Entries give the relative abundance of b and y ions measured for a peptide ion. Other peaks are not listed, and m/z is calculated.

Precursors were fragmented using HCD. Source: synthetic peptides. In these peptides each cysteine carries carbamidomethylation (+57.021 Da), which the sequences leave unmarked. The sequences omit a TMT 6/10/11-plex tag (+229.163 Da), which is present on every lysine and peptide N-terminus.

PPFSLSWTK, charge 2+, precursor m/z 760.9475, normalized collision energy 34
327.223	170	b(1)
376.276	999	y(1)
424.276	30	b(2)
477.323	639	y(2)
571.344	270	b(3)
597.840	40	y(8)++
658.376	420	b(4)
663.403	500	y(3)
750.435	859	y(4)
771.460	440	b(5)
858.492	380	b(6)
863.519	260	y(5)
950.551	310	y(6)
1044.572	160	b(7)
1097.619	110	y(7)
1145.619	110	b(8)
1194.672	699	y(8)

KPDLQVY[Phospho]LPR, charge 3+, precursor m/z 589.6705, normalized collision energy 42
175.119	320	y(1)
272.172	290	y(2)
294.218	230	b(1)++
385.256	80	y(3)
400.258	999	b(3)++
456.800	190	b(4)++
520.829	659	b(5)++
570.363	380	b(6)++
587.428	150	b(1)
628.285	110	y(4)
691.878	170	b(7)++
727.354	110	y(5)
748.420	20	b(8)++
799.508	40	b(3)
968.497	230	y(7)
1083.523	50	y(8)
1180.576	210	y(9)

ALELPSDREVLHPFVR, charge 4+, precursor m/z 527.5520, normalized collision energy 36
175.119	150	y(1)
259.658	579	y(4)++
274.187	100	y(2)
301.207	80	b(1)
328.187	50	y(5)++
384.893	10	y(9)+++
414.291	160	b(2)
421.256	320	y(3)
484.597	50	y(12)+++
518.309	999	y(4)
522.291	40	y(13)+++
530.633	20	b(12)+++
543.334	430	b(3)
556.319	40	b(8)++
576.835	30	y(9)++
620.840	180	b(9)++
655.367	70	y(5)
670.375	450	b(10)++
677.865	50	y(11)++
726.391	320	y(12)++
726.917	969	b(11)++
768.452	20	y(6)
782.933	40	y(13)++
795.446	210	b(12)++
847.455	20	y(14)++
903.997	20	y(15)++
955.530	40	b(7)
1339.742	20	b(10)
1452.826	20	b(11)

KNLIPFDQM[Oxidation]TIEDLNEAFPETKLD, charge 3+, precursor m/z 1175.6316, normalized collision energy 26
407.781	30	b(3)++
464.323	180	b(4)++
466.269	80	y(6)++
539.803	20	y(7)++
586.384	20	b(6)++
587.428	20	b(1)
604.387	30	y(3)
643.897	320	b(7)++
705.434	70	y(4)
707.927	20	b(8)++
781.444	70	b(9)++
814.555	40	b(3)
831.968	160	b(10)++
834.477	30	y(5)
888.510	240	b(11)++
927.639	440	b(4)
931.530	999	y(6)
953.031	230	b(12)++
1010.545	350	b(13)++
1067.087	240	b(14)++
1078.598	350	y(7)
1124.108	150	b(15)++
1149.635	280	y(8)
1188.630	280	b(16)++
1224.148	370	b(17)++
1278.678	110	y(9)
1286.787	70	b(7)
1297.682	380	b(18)++
1299.628	70	y(20)++
1392.721	160	y(10)
1410.730	20	b(20)++
1505.805	50	y(11)
1620.832	40	y(12)
1749.874	30	y(13)

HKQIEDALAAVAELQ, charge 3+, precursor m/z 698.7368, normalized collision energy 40
147.076	420	y(1)
260.160	140	y(2)
362.747	20	b(2)++
367.229	20	b(1)
426.776	30	b(3)++
483.318	50	b(4)++
547.840	80	b(5)++
605.353	769	b(6)++
640.872	909	b(7)++
697.414	819	b(8)++
732.932	999	b(9)++
768.451	559	b(10)++
817.985	50	b(11)++
852.546	20	b(3)
853.504	20	b(12)++
1209.699	30	b(6)

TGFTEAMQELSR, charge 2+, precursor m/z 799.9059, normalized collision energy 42
175.119	999	y(1)
262.151	270	y(2)
331.218	450	b(1)
375.235	549	y(3)
388.239	420	b(2)
504.278	120	y(4)
535.308	380	b(3)
632.336	100	y(5)
636.355	290	b(4)
763.377	110	y(6)
765.398	869	b(5)
834.414	360	y(7)
836.435	939	b(6)
963.456	90	y(8)
967.476	300	b(7)
1064.504	100	y(9)
1095.534	140	b(8)
1211.573	50	y(10)
1224.577	100	b(9)
1268.594	120	y(11)

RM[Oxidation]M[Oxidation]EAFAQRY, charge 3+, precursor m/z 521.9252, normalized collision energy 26
182.081	219	y(1)
193.639	97	b(1)++
267.157	97	b(2)++
338.182	97	y(2)
342.677	73	y(5)++
386.271	49	b(1)
405.196	268	b(4)++
440.715	97	b(5)++
466.241	390	y(3)
514.249	268	b(6)++
537.278	804	y(4)
549.767	341	b(7)++
613.797	292	b(8)++
684.346	999	y(5)
755.383	609	y(6)
884.426	171	y(7)

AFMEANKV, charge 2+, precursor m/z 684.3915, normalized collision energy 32
301.207	909	b(1)
448.276	519	b(2)
475.344	300	y(2)
579.316	340	b(3)
589.387	360	y(3)
625.852	999	b(7)++
660.424	679	y(4)
708.359	539	b(4)
779.396	230	b(5)
789.467	519	y(5)
920.507	519	y(6)
1067.576	739	y(7)

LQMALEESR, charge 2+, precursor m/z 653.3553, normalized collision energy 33
175.119	270	y(1)
262.151	999	y(2)
343.254	350	b(1)
391.194	220	y(3)
471.313	240	b(2)
520.236	20	y(4)
602.353	240	b(3)
633.320	80	y(5)
673.390	460	b(4)
704.357	130	y(6)
786.474	360	b(5)
835.398	180	y(7)
915.517	529	b(6)
963.456	430	y(8)
1044.560	589	b(7)
1131.592	150	b(8)

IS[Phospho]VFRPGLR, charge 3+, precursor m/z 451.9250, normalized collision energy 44
175.119	709	y(1)
221.642	140	y(4)++
288.203	50	y(2)
299.693	30	y(5)++
343.254	180	b(1)
345.224	220	y(3)
373.227	40	y(6)++
422.761	40	y(7)++
442.277	999	y(4)

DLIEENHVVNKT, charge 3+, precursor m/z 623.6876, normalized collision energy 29
345.197	30	b(1)
458.281	30	b(2)
463.785	110	y(6)++
477.323	80	y(2)
520.806	70	y(7)++
540.780	999	b(7)++
571.365	90	b(3)
585.327	20	y(8)++
590.314	370	b(8)++
591.366	240	y(3)
639.848	100	b(9)++
690.435	470	y(4)
696.870	20	b(10)++
700.408	60	b(4)
789.503	120	y(5)
829.450	70	b(5)
943.493	190	b(6)
1080.552	10	b(7)